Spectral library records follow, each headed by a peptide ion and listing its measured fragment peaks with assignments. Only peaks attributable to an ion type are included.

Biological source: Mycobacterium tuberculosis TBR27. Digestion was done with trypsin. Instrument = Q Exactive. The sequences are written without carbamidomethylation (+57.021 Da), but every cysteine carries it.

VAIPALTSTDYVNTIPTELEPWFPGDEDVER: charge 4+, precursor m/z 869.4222
120.081 / 12.4 "Imm-F";
136.076 / 5.5 "Imm-Y";
143.118 / 3.5 "a2";
155.081 / 2.5 "internal-PG";
159.092 / 4.7 "Imm-W";
169.097 / 4.1 "internal-PA";
171.113 / 16.4 "b2";
175.118 / 9.8 "y1";
181.097 / 5.9 "internal-PT-H2O";
199.107 / 4.9 "internal-PT";
231.097 / 3.6 "internal-TE";
243.133 / 4.1 "internal-EL";
256.144 / 14.9 "internal-PW-CO";
270.110 / 3.1 "internal-PGD";
282.180 / 4.1 "internal-AIP";
284.139 / 24.2 "internal-PW";
284.197 / 9.3 "b3";
310.140 / 18.8 "internal-PTE-H2O";
311.139 / 3.2 "internal-PTE-H2O isotope";
328.150 / 23.1 "internal-PTE";
403.227 / 11.0 "y3";
431.209 / 9.7 "internal-PWF";
441.233 / 13.3 "internal-IPTE";
452.286 / 5.5 "b5";
458.704 / 33.9 "y8++";
518.257 / 3.3 "y4";
532.238 / 4.4 "y9++";
565.366 / 5.1 "b6";
570.274 / 27.6 "internal-PTELE";
647.302 / 8.8 "y5";
673.805 / 3.3 "y11++";
674.311 / 3.3 "y11++ isotope";
762.326 / 5.6 "y6";
819.351 / 14.1 "y7";
916.398 / 100.0 "y8";
1063.473 / 19.3 "y9";
1249.536 / 4.4 "y10";
1346.599 / 41.0 "y11"
How sure: 0.90

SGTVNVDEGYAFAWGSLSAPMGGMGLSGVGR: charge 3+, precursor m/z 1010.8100
120.081 / 8.8 "Imm-F";
136.075 / 1.8 "Imm-Y";
159.091 / 27.2 "Imm-W";
175.119 / 3.0 "y1";
201.105 / 7.7 "internal-PM-CO";
214.118 / 2.2 "internal-VN";
228.098 / 2.2 "b3-H2O";
229.100 / 3.5 "internal-PM";
230.128 / 1.7 "internal-AW-CO";
232.140 / 12.0 "y2";
244.107 / 2.5 "internal-WG";
246.106 / 4.9 "b3";
258.122 / 2.0 "internal-AW";
286.120 / 2.0 "internal-PMG";
313.129 / 7.6 "internal-WGS-H2O";
327.165 / 6.4 "b4-H2O";
331.140 / 3.0 "internal-WGS";
345.176 / 1.7 "b4";
388.229 / 6.2 "y4";
441.209 / 2.7 "b5-H2O";
442.192 / 3.3 "b5-NH3";
475.268 / 10.0 "y5";
541.263 / 3.2 "b6-NH3";
558.288 / 7.1 "b6";
559.775 / 17.4 "y12++";
588.343 / 2.2 "y6";
645.369 / 9.9 "y7";
673.316 / 3.0 "b7";
776.401 / 2.8 "y8";
833.432 / 6.6 "y9";
890.449 / 26.1 "y10";
1021.494 / 9.8 "y11";
1093.482 / 9.0 "b11";
1100.536 / 2.3 "y12-H2O";
1101.529 / 6.5 "y12-NH3";
1118.544 / 100.0 "y12";
1189.578 / 10.8 "y13";
1276.603 / 16.9 "y14";
1277.625 / 10.8 "y14 isotope";
1293.566 / 2.9 "b13-H2O";
1311.583 / 9.5 "b13"
How sure: 0.99

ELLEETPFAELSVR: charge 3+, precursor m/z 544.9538
120.081 / 43.2 "Imm-F";
158.092 / 13.9 "y1-NH3";
159.113 / 15.2 "internal-SV-CO";
173.093 / 12.2 "internal-AE-CO";
175.119 / 81.0 "y1";
187.108 / 6.0 "internal-SV";
201.087 / 13.3 "internal-AE";
213.087 / 30.2 "internal-ET-H2O";
215.139 / 42.7 "a2";
217.133 / 29.6 "internal-PF-CO";
225.122 / 8.7 "b2-H2O";
231.097 / 11.6 "internal-ET";
243.134 / 49.6 "b2";
245.128 / 13.5 "internal-PF";
259.093 / 10.9 "internal-EE";
274.187 / 13.2 "y2";
338.208 / 17.4 "b3-H2O";
342.129 / 61.2 "internal-EET-H2O";
360.139 / 10.6 "internal-EET";
361.219 / 59.4 "y3";
372.177 / 8.9 "internal-LEE";
417.216 / 6.0 "internal-TPFA";
459.755 / 20.6 "y8++";
473.225 / 9.0 "internal-LEET";
474.303 / 77.1 "y4";
585.333 / 10.3 "y5-H2O";
603.345 / 67.6 "y5";
674.382 / 100.0 "y6";
697.338 / 13.3 "b6-H2O";
715.350 / 11.7 "b6";
821.451 / 40.1 "y7";
918.505 / 36.0 "y8"
How sure: 0.99

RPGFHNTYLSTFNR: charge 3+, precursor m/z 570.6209
120.081 / 11.7 "Imm-F";
136.076 / 22.6 "Imm-Y";
157.108 / 6.2 "y1-H2O";
158.092 / 4.2 "y1-NH3";
175.119 / 23.5 "y1";
216.098 / 6.4 "internal-NT";
254.161 / 6.4 "b2";
272.136 / 11.1 "y2-NH3";
289.161 / 8.7 "y2";
298.161 / 28.1 "b5++";
355.180 / 56.4 "b6++";
396.698 / 56.0 "b7-H2O++";
405.704 / 59.4 "b7++";
419.203 / 6.0 "y3-NH3";
430.256 / 13.7 "a4";
436.229 / 14.1 "y3";
458.252 / 28.8 "b4";
478.230 / 9.9 "b8-H2O++";
487.237 / 9.2 "b8++";
537.278 / 24.5 "y4";
564.623 / 4.1 "precursor-H2O+++";
564.950 / 7.4 "precursor-NH3+++";
567.316 / 16.7 "a5";
595.311 / 46.4 "b5";
606.305 / 5.3 "y5-H2O";
607.289 / 4.9 "y5-NH3";
624.310 / 100.0 "y5";
709.352 / 8.5 "b6";
719.384 / 6.0 "y6-H2O";
720.375 / 5.7 "y6-NH3";
737.394 / 72.6 "y6";
782.404 / 4.2 "a7";
792.391 / 4.6 "b7-H2O";
810.392 / 6.3 "b7";
900.452 / 43.7 "y7";
945.472 / 4.8 "a8";
973.465 / 5.6 "b8";
1001.503 / 18.3 "y8";
1115.546 / 5.2 "y9";
1116.548 / 5.6 "y9 isotope"
How sure: 0.99

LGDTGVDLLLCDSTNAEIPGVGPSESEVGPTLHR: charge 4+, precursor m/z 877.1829
155.081 / 10.9 "internal-PG";
175.119 / 8.2 "y1";
186.087 / 3.4 "internal-NA";
201.087 / 3.0 "internal-AE";
229.118 / 2.1 "internal-DL";
254.150 / 5.1 "internal-PGV";
258.145 / 2.0 "a3";
276.065 / 3.4 "internal-CD";
286.139 / 3.2 "b3";
311.170 / 5.1 "internal-PGVG";
312.179 / 8.2 "y2";
315.130 / 4.2 "internal-NAE";
340.695 / 3.8 "y6++";
342.201 / 3.3 "internal-DLL";
363.096 / 2.6 "internal-CDS";
387.186 / 2.7 "b4";
389.149 / 2.9 "internal-LCD";
425.262 / 2.7 "y3";
540.276 / 3.1 "y16+++";
543.279 / 7.0 "b6";
623.362 / 10.4 "y5";
640.293 / 2.9 "b7-H2O";
654.827 / 6.0 "y12++";
658.306 / 5.5 "b7";
680.383 / 25.5 "y6";
683.341 / 12.0 "y13++";
732.873 / 4.2 "y14++";
753.378 / 7.0 "b8-H2O";
761.379 / 4.4 "y15++";
771.389 / 9.4 "b8";
779.453 / 8.6 "y7";
800.905 / 6.0 "y16-H2O++";
809.912 / 100.0 "y16++";
866.456 / 13.0 "y17++";
884.472 / 11.5 "b9";
908.499 / 4.3 "y8";
979.544 / 2.1 "b10-H2O";
980.542 / 2.3 "b10-H2O isotope";
995.523 / 10.2 "y9";
997.554 / 5.5 "b10";
1124.557 / 3.1 "y10";
1211.604 / 4.2 "y11";
1308.654 / 8.5 "y12";
1365.679 / 11.4 "y13";
1618.829 / 4.8 "y16"
How sure: 0.99